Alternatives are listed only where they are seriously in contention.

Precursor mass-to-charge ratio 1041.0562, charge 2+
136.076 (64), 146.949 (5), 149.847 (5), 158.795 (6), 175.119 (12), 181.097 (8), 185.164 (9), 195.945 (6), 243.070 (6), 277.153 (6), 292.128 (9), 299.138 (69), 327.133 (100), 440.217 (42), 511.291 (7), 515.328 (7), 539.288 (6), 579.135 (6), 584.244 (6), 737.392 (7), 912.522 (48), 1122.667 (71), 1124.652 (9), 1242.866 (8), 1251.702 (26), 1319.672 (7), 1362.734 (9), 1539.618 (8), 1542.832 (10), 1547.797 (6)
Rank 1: YYLVYQEPIPTAQLVQR
How sure: high
Mods: none
Formula: C98H149N23O27
Error: -0.7 ppm
Protein match: Proteasome subunit alpha type-2 (PSMA2, P25787)
Location: 97-113
Protein's organism: Homo sapiens
Residues the ladder does not order: Y5-Q6, P8-I9, P10-Q13, L14-Q16
Peaks accounted for: 136.08 (imm. Y), 175.12 (y1), 277.15 (YL internal), 292.13 (YQ internal), 299.14 (a2), 327.13 (b2), 440.22 (b3), 511.29 (a4), 515.33 (y4), 539.29 (b4), 912.52 (y8), 1122.67 (y10), 1251.70 (y11), 1362.73 (y12-NH3), 1542.83 (y13)

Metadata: In terms of species, the sample is from Homo sapiens. Conditions of this sample: strain: HUVEC (primary human umbilical vein endothelial cells); material: endothelial cells; extract: cytoplasmic protein fraction; treatment: untreated control; method: Q Exactive, data-dependent acquisition, label-free. Fragmentation type: HCD.